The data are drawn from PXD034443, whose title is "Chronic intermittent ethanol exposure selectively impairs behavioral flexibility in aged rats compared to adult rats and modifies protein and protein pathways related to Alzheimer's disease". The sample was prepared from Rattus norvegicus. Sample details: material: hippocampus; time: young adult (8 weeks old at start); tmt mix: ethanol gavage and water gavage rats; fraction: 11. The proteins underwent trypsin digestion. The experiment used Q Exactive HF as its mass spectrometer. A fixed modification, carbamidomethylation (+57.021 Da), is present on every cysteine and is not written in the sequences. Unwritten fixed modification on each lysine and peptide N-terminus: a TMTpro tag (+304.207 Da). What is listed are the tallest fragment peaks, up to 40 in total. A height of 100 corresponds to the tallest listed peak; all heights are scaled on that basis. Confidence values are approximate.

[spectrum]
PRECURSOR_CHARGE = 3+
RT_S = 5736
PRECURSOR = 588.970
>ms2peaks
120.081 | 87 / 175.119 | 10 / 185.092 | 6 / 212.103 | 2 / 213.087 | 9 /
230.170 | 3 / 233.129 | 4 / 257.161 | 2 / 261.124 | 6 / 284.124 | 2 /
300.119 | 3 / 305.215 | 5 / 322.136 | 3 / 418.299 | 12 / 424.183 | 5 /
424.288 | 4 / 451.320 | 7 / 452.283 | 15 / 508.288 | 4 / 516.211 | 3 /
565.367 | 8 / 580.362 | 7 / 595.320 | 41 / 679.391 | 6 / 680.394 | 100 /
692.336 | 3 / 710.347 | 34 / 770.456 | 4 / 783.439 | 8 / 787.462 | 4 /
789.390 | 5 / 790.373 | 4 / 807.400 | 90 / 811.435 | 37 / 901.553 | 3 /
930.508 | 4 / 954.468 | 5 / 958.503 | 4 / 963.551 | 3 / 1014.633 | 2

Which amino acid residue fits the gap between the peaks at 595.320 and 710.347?
The gap comes to 115.027. The residue that fits is aspartate (D), residue mass 115.027.

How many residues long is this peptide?
A total of 12 residues.

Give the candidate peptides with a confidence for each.
FIDMFPDSSFVR, 99%

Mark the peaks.
120.081 Imm-F, 175.119 y1+, 185.092 int PD-CO, 213.087 int PD, 257.161 y2-NH3+, 300.119 int PDS, 305.215 cleaved tag, 424.288 a1+, 452.283 b1+, 508.288 y4+, 565.367 b2+, 595.320 y5+, 680.394 b3+, 692.336 y6-H2O+, 710.347 y6+, 783.439 a4+, 789.390 y7-H2O+, 790.373 y7-NH3+, 807.400 y7+, 811.435 b4+, 930.508 a5+, 954.468 y8+, 958.503 b5+

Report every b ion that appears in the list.
b1, b2, b3, b4 and b5.